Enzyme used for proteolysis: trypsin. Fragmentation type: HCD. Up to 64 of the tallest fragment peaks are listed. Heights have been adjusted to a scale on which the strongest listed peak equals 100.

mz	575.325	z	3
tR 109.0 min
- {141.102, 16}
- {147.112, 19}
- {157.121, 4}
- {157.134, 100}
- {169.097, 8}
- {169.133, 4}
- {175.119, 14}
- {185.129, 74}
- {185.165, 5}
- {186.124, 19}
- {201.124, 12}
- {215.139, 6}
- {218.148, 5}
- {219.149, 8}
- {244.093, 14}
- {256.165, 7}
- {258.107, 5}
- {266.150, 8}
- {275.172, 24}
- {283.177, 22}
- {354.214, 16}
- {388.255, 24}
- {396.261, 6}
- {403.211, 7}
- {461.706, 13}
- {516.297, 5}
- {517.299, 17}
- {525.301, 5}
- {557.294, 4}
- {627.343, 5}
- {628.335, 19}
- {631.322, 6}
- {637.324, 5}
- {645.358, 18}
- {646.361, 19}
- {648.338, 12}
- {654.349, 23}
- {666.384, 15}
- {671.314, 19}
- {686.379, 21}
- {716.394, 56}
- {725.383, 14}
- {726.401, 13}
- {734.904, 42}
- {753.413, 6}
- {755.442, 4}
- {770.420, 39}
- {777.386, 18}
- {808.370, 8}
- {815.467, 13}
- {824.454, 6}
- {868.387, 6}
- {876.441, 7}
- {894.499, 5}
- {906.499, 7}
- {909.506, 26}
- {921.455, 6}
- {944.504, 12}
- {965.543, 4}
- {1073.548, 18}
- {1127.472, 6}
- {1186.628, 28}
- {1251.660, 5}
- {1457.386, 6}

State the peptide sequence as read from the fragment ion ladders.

In neutral form, the 3+ precursor at m/z 575.325 has a mass of 1722.953 Da.

Stepping through the y ions from the C-terminus, beginning from water plus a proton (19.018):
y1 147.112: +128.094 = K
y2 218.148: +71.036 = A
y3 275.172: +57.024 = G
y4 388.255: +113.083 = L/I
y5 517.299: +129.044 = E
y6 645.358: +128.059 = Q
y7 716.394: +71.036 = A
y8 815.467: +99.073 = V
y9 944.504: +129.037 = E
y10 1073.548: +129.044 = E
y11 1186.628: +113.080 = L/I
Gap between the last y ion and the whole peptide (MH+): 537.33 = residues not identified by this step

For the b series, read from the N-terminus and start from a proton (1.007):
b2 185.129: +184.122 = a mass that would fit A + L/I
b3 256.165: +71.036 = A
b 909.506: +653.341 = residues not identified by this step

b 256.165 plus y 1186.628 differs from the neutral mass plus two protons by 282.17 = residues not identified by this step

These steps get as far as [184.122 Da]A[282.17 Da]LEEVAQELGAK, leaving the gaps open. L is written for L/I.

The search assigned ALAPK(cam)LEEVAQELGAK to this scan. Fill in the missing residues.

AL accounts for the 184.122 gap (calc. 184.121).
PK(cam) accounts for the 282.17 gap (calc. 282.169).
The peptide's calculated mass is 1722.952 Da.

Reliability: probable
Explained peaks: int AP-CO (141.10) | y1 (147.11) | a2 (157.13) | int AP (169.10) | b2 (185.13) | y2-NH3 (201.12) | y2 (218.15) | b3 (256.17) | int QE (258.11) | y3 (275.17) | int PK(cam) (283.18) | int APK(cam) (354.21) | y4 (388.26) | int PK(cam)L (396.26) | y5 (517.30) | int PK(cam)LE (525.30) | int K(cam)LEE (557.29) | y6-H2O (627.34) | y6-NH3 (628.34) | y6 (645.36) | int PK(cam)LEE (654.35) | y12++ (686.38) | y7 (716.39) | y13++ (734.90) | int PK(cam)LEEV (753.41) | y14++ (770.42) | y8 (815.47) | b8 (909.51) | y9 (944.50) | y10 (1073.55) | y11 (1186.63)